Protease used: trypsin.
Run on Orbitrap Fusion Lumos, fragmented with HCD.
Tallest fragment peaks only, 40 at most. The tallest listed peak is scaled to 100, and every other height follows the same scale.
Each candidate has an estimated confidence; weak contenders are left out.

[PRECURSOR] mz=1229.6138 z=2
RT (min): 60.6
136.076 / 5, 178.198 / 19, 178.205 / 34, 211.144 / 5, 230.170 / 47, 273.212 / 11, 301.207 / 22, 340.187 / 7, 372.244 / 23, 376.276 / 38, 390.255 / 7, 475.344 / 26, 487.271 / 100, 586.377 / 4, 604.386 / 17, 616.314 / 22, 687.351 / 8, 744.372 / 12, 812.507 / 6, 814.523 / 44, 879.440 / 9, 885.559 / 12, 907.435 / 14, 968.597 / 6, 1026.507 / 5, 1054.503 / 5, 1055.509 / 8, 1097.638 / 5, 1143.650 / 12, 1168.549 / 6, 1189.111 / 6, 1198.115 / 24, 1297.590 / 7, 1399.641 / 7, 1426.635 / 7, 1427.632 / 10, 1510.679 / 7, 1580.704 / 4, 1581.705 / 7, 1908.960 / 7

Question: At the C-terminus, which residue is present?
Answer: Lysine [K].

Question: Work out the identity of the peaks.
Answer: 136.076 (Imm-Y), 211.144 (internal PI), 230.170 (whole tag), 273.212 (a1), 301.207 (b1), 340.187 (internal PIE), 372.244 (b2), 376.276 (y1), 475.344 (y2), 487.271 (b3), 586.377 (y3-H2O), 604.386 (y3), 616.314 (b4), 687.351 (b5), 744.372 (b6), 814.523 (y5), 879.440 (a7), 885.559 (y6), 907.435 (b7), 968.597 (y7-CH4SO), 1026.507 (a8), 1054.503 (b8), 1097.638 (y8-CH4SO), 1168.549 (b9), 1297.590 (b10), 1426.635 (b11), 1427.632 (b11 iso1), 1580.704 (b13-CH4SO), 1581.705 (b13-CH4SO iso1)

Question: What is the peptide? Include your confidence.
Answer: [+229.1629]-AAN[+0.9840]EAGYFNEEM[+15.9949]APIEVK[+229.1629] (99%)

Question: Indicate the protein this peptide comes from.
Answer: 3-ketoacyl-CoA thiolase, mitochondrial (Acaa2, Q8BWT1), residues 192 to 209.